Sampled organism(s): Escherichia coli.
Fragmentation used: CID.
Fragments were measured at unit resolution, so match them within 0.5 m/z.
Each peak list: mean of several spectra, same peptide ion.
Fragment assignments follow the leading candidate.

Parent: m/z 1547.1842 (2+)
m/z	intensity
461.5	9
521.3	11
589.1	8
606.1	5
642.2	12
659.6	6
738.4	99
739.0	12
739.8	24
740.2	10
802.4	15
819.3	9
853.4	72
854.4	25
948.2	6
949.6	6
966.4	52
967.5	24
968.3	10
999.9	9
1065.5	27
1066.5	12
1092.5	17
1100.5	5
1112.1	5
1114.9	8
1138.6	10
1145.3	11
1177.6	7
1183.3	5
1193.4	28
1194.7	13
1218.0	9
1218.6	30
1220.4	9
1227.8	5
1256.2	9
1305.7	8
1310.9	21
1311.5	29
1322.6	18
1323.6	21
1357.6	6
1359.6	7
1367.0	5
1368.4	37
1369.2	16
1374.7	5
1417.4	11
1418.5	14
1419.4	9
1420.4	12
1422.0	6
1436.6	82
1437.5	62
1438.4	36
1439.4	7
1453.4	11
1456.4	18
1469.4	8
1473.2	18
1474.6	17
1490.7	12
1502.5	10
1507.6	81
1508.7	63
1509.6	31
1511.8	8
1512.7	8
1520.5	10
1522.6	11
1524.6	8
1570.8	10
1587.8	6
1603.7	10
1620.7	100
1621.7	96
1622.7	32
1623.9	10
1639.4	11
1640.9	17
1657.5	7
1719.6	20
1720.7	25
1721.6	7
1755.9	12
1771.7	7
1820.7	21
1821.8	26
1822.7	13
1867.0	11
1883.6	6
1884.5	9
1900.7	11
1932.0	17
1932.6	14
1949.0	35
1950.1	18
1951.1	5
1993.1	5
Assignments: 521.3 y3 | 642.2 b6-NH3 | 738.4 y5 | 802.4 b7-NH3 | 819.3 b7 | 853.4 y6 | 854.4 y6 13C | 966.4 y7 | 967.5 y7 13C | 1065.5 y8 | 1066.5 y8 13C | 1145.3 b10 | 1193.4 y9 | 1218.0 y20++ | 1305.7 y10-NH3 | 1322.6 y10 | 1357.6 b12-NH3 | 1368.4 y22++ | 1374.7 b12 | 1418.5 y11-H2O | 1419.4 y11-H2O 13C | 1436.6 y11 | 1437.5 y11 13C | 1453.4 y24++ | 1490.7 y12-NH3 | 1507.6 y12 | 1508.7 y12 13C | 1603.7 y13-NH3 | 1620.7 y13 | 1621.7 y13 13C | 1719.6 y14 | 1720.7 y14 13C | 1771.7 b16 | 1820.7 y15 | 1821.8 y15 13C | 1900.7 b17 | 1949.0 y16 | 1950.1 y16 13C
Sequence: TSAVNWC[Carbamidomethyl]PNDQTVLANEQVIDGC[Carbamidomethyl]C[Carbamidomethyl]WR (secure)
Mods: carbamidomethylation on C7, carbamidomethylation on C23 and carbamidomethylation on C24; Theoretical neutral mass: 3092.3539 Da; Bond coverage: 17 of 25; From protein: Leucine--tRNA ligase (leuS, P07813); Location: 153-178